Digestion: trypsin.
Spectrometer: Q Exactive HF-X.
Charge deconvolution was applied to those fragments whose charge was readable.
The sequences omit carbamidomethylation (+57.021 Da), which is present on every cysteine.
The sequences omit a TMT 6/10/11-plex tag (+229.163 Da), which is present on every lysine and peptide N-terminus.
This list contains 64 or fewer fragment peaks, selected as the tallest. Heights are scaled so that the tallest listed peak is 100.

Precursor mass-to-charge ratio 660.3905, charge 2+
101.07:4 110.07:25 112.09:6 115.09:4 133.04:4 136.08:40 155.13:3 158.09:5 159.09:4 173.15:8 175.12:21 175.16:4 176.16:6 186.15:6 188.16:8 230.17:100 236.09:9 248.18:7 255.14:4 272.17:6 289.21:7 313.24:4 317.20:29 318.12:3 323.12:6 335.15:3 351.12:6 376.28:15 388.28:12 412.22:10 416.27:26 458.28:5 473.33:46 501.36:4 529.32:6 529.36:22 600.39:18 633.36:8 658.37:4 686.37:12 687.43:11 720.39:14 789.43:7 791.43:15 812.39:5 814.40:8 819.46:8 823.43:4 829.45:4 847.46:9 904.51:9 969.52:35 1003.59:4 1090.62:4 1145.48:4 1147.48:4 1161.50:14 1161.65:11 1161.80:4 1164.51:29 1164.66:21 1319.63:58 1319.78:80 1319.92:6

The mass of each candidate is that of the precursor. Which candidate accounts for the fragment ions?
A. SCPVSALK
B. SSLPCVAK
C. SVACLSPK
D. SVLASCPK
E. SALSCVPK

D fits best. Matching the b and y ions to the spectrum gives 3 for A, 3 for B, 7 for C, 13 for D and 6 for E.

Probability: 0.99
Fragment assignments: 133.04 C(cam) immonium, 230.17 intact tag, 289.21 a1, 317.20 b1, 376.28 y1, 388.28 a2, 416.27 b2, 473.33 y2, 501.36 a3, 529.36 b3, 600.39 b4, 633.36 y3, 687.43 b5, 720.39 y4, 791.43 y5, 819.46 a6, 829.45 b6-H2O, 847.46 b6, 904.51 y6, 1003.59 y7, 1319.78 p